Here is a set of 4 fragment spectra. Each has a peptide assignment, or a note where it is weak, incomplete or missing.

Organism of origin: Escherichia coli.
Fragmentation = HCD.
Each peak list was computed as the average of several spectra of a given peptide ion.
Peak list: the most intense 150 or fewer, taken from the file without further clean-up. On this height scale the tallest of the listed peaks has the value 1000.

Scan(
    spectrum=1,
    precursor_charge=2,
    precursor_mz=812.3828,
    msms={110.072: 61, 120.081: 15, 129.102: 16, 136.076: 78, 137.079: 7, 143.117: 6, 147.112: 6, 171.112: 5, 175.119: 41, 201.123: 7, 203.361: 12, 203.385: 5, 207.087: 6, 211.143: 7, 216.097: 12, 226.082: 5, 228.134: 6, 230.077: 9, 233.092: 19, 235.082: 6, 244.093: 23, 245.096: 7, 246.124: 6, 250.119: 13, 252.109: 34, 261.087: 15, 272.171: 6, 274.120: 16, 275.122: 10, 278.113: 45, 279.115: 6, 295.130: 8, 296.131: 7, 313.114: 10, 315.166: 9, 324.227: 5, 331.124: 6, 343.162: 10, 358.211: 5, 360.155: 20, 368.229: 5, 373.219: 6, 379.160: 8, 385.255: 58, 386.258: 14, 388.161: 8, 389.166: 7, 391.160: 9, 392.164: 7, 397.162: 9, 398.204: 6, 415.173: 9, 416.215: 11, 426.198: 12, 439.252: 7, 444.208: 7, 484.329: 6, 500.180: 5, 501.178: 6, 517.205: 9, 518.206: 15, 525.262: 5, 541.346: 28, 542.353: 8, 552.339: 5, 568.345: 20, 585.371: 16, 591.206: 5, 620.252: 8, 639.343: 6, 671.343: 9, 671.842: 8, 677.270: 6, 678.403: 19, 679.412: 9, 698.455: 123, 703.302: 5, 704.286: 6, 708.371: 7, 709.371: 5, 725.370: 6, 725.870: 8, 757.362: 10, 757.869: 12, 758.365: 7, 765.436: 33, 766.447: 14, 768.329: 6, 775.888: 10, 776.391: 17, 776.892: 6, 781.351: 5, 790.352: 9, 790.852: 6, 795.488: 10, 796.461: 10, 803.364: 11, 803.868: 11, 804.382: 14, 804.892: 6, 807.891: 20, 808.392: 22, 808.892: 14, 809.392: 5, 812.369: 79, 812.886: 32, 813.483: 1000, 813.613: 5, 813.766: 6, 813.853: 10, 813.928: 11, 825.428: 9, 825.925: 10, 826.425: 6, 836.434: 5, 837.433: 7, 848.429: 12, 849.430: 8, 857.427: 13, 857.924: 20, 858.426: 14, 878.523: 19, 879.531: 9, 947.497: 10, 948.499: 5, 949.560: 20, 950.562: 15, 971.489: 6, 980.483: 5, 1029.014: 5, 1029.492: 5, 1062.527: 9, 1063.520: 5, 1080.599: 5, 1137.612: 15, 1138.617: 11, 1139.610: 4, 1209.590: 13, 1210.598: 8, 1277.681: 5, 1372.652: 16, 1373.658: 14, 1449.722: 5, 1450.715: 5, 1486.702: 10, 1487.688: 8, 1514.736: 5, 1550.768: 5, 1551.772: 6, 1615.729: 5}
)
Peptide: HNYFDVSMAVSTPR
Estimated probability: 0.99
Elemental formula: C71H106N20O22S; Theoretical neutral mass: 1622.7511 Da; Explained intensity: 14%; Source protein: Dihydrolipoyllysine-residue succinyltransferase component of 2-oxoglutarate dehydrogenase complex (sucB, P0AFG6); Location: 264-277; Organism: Escherichia coli
Fragment assignments: 110.072: imm. H, 120.081: imm. F, 136.076: imm. Y, 137.079: imm. Y 13C, 175.119: y1, 235.082: b2-NH3, 252.109: b2, 272.171: y2, 373.219: y3, 397.162: b3-H2O, 415.173: b3, 677.270: b5, 848.429: y8, 849.430: y8 13C, 947.497: y9, 948.499: y9 13C, 1062.527: y10, 1063.520: y10 13C, 1209.590: y11, 1210.598: y11 13C, 1372.652: y12, 1373.658: y12 13C, 1486.702: y13, 1487.688: y13 13C

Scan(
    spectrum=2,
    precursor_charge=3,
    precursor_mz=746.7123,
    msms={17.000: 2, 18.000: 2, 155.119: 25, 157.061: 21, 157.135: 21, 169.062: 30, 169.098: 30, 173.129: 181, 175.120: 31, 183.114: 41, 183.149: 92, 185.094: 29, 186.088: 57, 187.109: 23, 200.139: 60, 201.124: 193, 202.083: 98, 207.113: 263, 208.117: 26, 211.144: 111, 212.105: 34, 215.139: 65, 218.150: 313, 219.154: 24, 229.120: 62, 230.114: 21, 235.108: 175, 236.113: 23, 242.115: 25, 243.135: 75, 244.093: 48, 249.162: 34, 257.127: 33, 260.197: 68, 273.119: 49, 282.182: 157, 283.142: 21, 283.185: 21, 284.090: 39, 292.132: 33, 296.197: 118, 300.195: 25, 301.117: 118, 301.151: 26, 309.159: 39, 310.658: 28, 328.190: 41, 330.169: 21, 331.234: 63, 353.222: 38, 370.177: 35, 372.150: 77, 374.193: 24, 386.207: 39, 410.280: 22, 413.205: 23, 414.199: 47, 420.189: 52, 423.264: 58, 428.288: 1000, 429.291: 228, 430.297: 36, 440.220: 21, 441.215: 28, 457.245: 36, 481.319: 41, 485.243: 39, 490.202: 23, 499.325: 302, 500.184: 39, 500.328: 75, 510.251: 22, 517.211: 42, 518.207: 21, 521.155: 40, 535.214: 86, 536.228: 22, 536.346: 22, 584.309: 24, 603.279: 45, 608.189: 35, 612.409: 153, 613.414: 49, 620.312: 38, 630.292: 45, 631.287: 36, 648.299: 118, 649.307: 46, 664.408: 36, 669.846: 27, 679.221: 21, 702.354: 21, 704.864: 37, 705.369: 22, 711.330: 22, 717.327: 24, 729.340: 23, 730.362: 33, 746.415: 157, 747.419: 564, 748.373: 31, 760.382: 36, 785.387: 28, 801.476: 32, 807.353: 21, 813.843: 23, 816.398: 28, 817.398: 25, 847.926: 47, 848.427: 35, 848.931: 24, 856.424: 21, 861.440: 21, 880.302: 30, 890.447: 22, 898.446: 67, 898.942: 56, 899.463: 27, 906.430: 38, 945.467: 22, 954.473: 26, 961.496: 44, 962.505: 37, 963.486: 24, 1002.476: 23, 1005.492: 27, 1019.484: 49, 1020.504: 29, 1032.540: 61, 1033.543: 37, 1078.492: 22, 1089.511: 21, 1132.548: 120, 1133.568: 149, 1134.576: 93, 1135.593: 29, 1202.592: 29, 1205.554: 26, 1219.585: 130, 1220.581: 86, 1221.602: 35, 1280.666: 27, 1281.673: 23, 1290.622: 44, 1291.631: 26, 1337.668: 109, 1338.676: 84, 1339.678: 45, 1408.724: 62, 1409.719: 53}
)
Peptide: LSLETGTQAGFTAC(cam)HQLYLK
Estimated probability: 0.99
Elemental formula: C99H156N26O31S; Theoretical neutral mass: 2237.1151 Da; Explained intensity: 23%; Source protein: Uncharacterized N-acetyltransferase YedL (yedL, P76319); Location: 108-127; Organism: Escherichia coli
Fragment assignments: 173.129: a2, 183.114: b2-H2O, 201.124: b2, 257.127: QAG internal, 260.197: y2, 283.142: TQA-H2O internal, 296.197: b3-H2O, 301.151: TQA internal, 330.169: SLE internal, 423.264: y3, 536.346: y4, 664.408: y5, 702.354: b7, 704.864: y12^2, 705.369: y12^2 13C, 760.382: y13-NH3^2, 801.476: y6, 847.926: y15^2, 848.427: y15^2 13C, 848.931: y15^2 13C2, 898.446: y16^2, 898.942: y16^2 13C, 899.463: b17-H2O^2, 954.473: y17-NH3^2, 961.496: y7, 962.505: y7 13C, 1019.484: y18^2, 1032.540: y8, 1033.543: y8 13C, 1133.568: y9, 1134.576: y9 13C, 1135.593: y9 13C2, 1280.666: y10, 1281.673: y10 13C, 1337.668: y11, 1338.676: y11 13C, 1339.678: y11 13C2, 1408.724: y12, 1409.719: y12 13C

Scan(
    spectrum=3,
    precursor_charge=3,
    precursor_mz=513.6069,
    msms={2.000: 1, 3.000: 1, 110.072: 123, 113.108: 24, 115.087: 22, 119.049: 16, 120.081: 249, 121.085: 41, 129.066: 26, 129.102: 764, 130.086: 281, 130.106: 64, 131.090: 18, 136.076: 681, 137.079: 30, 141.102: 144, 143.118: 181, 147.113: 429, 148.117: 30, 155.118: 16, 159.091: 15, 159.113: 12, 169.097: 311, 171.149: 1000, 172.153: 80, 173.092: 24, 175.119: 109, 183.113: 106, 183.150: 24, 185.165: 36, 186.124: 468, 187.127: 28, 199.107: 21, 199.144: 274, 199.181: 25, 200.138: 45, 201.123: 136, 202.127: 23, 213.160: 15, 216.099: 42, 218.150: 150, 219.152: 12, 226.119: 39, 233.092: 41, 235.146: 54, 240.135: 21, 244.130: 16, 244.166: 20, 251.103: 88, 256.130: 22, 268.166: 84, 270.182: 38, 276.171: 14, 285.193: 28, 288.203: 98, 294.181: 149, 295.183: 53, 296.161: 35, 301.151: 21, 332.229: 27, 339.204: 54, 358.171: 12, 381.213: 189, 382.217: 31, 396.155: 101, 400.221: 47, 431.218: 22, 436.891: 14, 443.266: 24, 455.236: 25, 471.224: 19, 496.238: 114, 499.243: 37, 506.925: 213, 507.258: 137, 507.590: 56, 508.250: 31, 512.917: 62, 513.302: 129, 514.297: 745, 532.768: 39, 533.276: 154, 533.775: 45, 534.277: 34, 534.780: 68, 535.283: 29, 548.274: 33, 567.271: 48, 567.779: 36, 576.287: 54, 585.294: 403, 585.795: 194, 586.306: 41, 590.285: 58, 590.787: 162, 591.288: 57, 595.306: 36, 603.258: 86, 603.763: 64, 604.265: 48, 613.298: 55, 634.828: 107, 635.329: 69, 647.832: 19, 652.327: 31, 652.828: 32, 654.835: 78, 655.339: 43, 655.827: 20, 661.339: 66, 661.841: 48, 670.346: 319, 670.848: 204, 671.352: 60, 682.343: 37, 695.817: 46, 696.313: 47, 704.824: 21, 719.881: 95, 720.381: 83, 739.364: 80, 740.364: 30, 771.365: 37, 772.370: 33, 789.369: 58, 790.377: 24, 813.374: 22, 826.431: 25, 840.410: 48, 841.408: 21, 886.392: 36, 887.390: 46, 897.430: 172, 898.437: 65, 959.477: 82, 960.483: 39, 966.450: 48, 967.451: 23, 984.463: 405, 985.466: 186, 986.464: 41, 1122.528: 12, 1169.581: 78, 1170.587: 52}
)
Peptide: VVAVK(cm)SGTGSVDYAK
Estimated probability: 0.99
Elemental formula: C67H111N17O24; Theoretical neutral mass: 1537.7988 Da; Explained intensity: 42%; Source protein: Glutamine-binding periplasmic protein (glnH, P0AEQ3); Location: 133-147; Organism: Escherichia coli
Fragment assignments: 129.102: y1-H2O, 130.086: y1-NH3, 130.106: y1-H2O 13C, 131.090: y1-NH3 13C, 136.076: imm. Y, 137.079: imm. Y 13C, 147.113: y1, 148.117: y1 13C, 171.149: a2, 172.153: a2 13C, 199.144: b2, 200.138: y2-H2O, 201.123: y2-NH3, 202.127: y2-NH3 13C, 216.099: GTG internal, 218.150: y2, 219.152: y2 13C, 226.119: GSV-H2O internal, 244.130: GSV internal, 270.182: b3, 381.213: y3, 382.217: y3 13C, 496.238: y4, 595.306: y5, 652.327: b13-H2O^2, 652.828: b13-NH3^2, 661.339: b13^2, 661.841: b13^2 13C, 682.343: y6, 739.364: y7, 740.364: y7 13C, 840.410: y8, 841.408: y8 13C, 897.430: y9, 898.437: y9 13C, 966.450: y10-H2O, 967.451: y10-H2O 13C, 984.463: y10, 985.466: y10 13C, 986.464: y10 13C2

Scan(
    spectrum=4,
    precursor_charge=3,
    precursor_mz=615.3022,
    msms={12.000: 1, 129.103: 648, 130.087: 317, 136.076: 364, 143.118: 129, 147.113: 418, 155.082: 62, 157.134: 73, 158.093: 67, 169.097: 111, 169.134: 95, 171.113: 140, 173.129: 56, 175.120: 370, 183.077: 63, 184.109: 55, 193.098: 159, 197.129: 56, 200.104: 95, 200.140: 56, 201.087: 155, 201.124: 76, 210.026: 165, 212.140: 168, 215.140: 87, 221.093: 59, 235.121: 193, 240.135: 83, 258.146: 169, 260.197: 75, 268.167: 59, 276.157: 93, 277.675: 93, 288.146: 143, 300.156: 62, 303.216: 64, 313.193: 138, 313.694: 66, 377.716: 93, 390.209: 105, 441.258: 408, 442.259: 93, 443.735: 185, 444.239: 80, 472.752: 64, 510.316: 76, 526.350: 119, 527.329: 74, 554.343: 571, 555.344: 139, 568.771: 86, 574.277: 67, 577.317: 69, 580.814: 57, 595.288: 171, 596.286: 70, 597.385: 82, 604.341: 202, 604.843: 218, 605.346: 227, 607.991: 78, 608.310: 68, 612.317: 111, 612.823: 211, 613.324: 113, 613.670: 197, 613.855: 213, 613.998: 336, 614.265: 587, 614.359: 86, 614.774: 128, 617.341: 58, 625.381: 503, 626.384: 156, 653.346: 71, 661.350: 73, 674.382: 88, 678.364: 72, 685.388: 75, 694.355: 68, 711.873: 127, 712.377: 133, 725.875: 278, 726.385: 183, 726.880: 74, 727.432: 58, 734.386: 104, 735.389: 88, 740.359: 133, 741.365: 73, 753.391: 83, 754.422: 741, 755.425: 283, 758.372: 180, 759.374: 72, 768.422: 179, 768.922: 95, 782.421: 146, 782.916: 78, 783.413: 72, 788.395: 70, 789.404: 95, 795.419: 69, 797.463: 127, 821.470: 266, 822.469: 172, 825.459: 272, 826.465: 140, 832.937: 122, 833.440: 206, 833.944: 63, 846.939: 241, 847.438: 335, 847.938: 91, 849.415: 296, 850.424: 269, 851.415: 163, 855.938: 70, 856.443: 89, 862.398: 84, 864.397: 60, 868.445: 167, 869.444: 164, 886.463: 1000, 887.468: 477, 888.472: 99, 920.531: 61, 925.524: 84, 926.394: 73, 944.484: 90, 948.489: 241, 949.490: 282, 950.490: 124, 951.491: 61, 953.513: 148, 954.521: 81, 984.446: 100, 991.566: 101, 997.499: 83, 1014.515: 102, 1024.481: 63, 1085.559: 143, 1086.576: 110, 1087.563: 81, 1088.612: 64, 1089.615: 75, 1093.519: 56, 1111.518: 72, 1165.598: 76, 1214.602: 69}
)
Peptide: ESSVKGYAGDTATTSEIK
Estimated probability: 0.60
Other possibilities: other, 0.40
Fragment assignments: 129.103: y1-H2O, 130.087: y1-NH3, 136.076: imm. Y, 147.113: y1, 260.197: y2, 577.317: y5, 661.350: y6-NH3, 678.364: y6, 712.377: y14-H2O^2, 833.440: y8-NH3, 849.415: b17^2, 862.398: b9-NH3, 1093.519: y11